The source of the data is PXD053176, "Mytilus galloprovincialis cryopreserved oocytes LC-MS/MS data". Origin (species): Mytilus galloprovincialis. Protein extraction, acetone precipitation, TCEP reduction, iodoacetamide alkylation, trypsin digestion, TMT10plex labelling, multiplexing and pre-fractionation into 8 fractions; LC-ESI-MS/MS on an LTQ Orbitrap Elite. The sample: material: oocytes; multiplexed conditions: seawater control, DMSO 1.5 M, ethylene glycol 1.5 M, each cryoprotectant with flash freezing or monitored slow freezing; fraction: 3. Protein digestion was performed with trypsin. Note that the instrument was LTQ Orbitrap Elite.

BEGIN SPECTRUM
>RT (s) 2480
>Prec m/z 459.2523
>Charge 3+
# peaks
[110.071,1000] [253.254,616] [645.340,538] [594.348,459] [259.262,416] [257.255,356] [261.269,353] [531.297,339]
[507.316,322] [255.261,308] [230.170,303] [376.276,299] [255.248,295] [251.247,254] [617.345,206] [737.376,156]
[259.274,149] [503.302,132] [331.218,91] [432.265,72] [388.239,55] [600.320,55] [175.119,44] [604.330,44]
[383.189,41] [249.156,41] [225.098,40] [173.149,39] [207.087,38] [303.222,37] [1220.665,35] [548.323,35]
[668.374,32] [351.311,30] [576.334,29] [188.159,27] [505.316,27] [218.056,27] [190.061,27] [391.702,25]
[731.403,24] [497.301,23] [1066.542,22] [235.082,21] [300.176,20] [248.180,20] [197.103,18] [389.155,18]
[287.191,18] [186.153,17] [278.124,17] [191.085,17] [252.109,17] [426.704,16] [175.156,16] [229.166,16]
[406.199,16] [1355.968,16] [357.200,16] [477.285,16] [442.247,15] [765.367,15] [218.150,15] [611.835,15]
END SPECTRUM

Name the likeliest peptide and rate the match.
[+229.1629]-TEANHSMK[+229.1629]
P(correct): 99%
Close rivals: none in contention

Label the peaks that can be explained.
110.071  imm(H)
197.103  int HS-CO
207.087  int HS-H2O
225.098  int HS
230.170  intact tag
252.109  int NH
303.222  a1
331.218  b1
357.200  y4-H2O++
376.276  y1
383.189  b5-NH3++
391.702  b5++
426.704  b6-NH3++
432.265  a2
442.247  b2-H2O
503.302  a3
507.316  y2
531.297  b3
576.334  y3-H2O
594.348  y3
617.345  a4
645.340  b4
731.403  y4
765.367  b5-NH3

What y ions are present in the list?
y1, y2, y3 and y4.